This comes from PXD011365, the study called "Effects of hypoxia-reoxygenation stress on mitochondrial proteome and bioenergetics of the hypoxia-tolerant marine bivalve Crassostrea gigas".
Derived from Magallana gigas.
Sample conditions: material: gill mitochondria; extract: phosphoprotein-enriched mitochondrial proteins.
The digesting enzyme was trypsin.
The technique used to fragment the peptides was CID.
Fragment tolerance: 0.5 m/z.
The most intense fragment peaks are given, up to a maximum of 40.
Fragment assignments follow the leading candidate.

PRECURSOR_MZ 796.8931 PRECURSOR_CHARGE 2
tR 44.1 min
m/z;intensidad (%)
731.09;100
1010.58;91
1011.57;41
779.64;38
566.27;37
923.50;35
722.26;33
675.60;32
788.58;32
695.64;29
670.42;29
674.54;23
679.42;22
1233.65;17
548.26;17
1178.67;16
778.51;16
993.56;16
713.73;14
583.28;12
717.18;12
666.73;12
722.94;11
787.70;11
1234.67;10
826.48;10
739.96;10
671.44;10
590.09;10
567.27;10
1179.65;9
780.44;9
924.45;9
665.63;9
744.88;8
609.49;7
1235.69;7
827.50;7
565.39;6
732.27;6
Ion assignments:
| m/z | ion |
|---|---|
| 670.42 | y7 |
| 826.48 | y8 +R |
| 1010.58 | y10 +PS |
| 1178.67 | y12 +PA |
| 590.09 | y12^2 |
| 675.60 | y15^2 +GGG |
| 739.96 | y16^2 +E |
| 583.28 | b7 |
| 923.50 | b10 +PSR |
| 1233.65 | b14 |
| 674.54 | b15^2 +N |
| 993.56 | y10-NH3 |
| 609.49 | y13-H2O^2 |
| 565.39 | b7-H2O |
| 566.27 | b7-NH3 |
| 731.09 | b16^2 or y16-H2O^2 |
| 567.27 | b7-NH3 13C |
| 671.44 | y7 13C |
| 827.50 | y8 13C |
| 924.45 | b10 13C |
| 1011.57 | y10 13C |
| 1179.65 | y12 13C |
| 1234.67 | b14 13C |
Putative peptide: NEGGGPAPSRPGGVNLN (prob. 0.99)
Error: +0.9 ppm
Explained intensity: 66%
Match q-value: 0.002
Protein match: small monomeric GTPase (CGI_10016941, K1R1Q8)
Position in protein: 184-200
Observed mass: 1591.772 Da
Stretches of unproven order: P6-A7, P8-S9, P11-V14, L16-N17